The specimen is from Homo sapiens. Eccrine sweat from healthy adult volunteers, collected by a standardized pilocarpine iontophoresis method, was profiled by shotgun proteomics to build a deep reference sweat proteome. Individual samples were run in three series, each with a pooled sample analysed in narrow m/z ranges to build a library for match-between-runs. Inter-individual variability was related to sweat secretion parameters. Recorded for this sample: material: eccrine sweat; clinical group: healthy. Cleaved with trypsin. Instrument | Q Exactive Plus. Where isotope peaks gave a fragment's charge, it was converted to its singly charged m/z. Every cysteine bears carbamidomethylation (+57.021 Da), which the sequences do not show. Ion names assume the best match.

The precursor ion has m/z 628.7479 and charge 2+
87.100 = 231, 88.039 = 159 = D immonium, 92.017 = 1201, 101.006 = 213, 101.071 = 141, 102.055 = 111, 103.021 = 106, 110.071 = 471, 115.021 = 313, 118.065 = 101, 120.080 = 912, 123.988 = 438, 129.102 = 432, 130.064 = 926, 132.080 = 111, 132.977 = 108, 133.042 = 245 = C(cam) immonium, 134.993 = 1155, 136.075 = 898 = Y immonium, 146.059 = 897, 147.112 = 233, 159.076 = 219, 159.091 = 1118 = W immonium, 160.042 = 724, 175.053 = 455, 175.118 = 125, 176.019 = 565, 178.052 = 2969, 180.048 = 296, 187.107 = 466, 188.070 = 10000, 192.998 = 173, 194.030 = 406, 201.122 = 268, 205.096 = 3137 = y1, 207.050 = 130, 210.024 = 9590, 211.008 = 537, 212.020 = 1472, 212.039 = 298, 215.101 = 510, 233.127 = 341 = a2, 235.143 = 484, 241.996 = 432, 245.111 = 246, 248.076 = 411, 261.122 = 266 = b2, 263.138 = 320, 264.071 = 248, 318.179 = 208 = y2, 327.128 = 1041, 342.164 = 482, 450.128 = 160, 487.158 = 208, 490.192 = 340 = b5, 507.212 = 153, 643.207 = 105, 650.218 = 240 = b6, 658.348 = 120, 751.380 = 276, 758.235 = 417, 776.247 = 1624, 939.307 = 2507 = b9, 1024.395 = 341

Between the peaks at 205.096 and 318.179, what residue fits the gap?
The step is 113.083; leucine or isoleucine (L/I) has residue mass 113.084 and matches it.

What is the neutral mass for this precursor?
Using (m/z − 1.00728) × 2, the mass is 1255.481 Da.

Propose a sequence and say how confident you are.
YPGGDCSSDIW (99%)

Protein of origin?
Methanethiol oxidase (SELENBP1, Q13228), residues 461 to 471.